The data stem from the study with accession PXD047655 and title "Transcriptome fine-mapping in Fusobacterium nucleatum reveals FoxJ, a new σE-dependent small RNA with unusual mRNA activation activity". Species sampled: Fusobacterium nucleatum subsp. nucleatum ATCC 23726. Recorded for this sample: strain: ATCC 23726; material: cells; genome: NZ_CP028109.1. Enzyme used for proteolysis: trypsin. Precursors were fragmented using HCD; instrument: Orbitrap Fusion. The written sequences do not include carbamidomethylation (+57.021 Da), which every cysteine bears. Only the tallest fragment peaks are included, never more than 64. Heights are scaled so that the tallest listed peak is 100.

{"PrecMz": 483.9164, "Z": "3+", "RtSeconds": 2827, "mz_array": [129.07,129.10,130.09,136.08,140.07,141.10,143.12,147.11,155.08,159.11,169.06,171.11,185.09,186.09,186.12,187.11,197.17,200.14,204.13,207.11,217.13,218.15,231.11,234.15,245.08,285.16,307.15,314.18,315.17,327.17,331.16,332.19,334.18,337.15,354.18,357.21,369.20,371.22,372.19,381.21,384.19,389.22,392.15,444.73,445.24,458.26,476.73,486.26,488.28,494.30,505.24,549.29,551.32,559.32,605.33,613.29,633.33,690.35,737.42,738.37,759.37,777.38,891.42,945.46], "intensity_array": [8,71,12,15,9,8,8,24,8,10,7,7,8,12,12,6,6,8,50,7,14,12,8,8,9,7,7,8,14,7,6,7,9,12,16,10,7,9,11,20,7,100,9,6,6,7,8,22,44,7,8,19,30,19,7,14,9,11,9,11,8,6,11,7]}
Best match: KIDEFGSNAVGQGK [0.99]
Formula: C62H100N18O22
Matched intensity: 59%
Bonds covered: 11 of 13
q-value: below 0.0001
Protein match: Autotransporter beta-domain protein (HMPREF0397_0697, D5RBW2)
Observed mass: 1448.727 Da
Residues whose order the peaks leave open: K1-D3
Marked peaks: 129.10: y1-18, 130.09: y1-17, 143.12: int. AV-28, 147.11: y1, 171.11: int. AV, 186.09: int. NA, 186.12: y2-18, 187.11: y2-17, 204.13: y2, 245.08: int. DE, 285.16: int. NAV, 314.18: y3-18, 315.17: y3-17, 332.19: y3, 357.21: b3, 372.19: y4-17, 389.22: y4, 392.15: int. DEF, 458.26: a4, 486.26: b4, 488.28: y5, 559.32: y6, 605.33: a5, 633.33: b5, 690.35: b6, 759.37: b7-18, 777.38: b7, 891.42: b8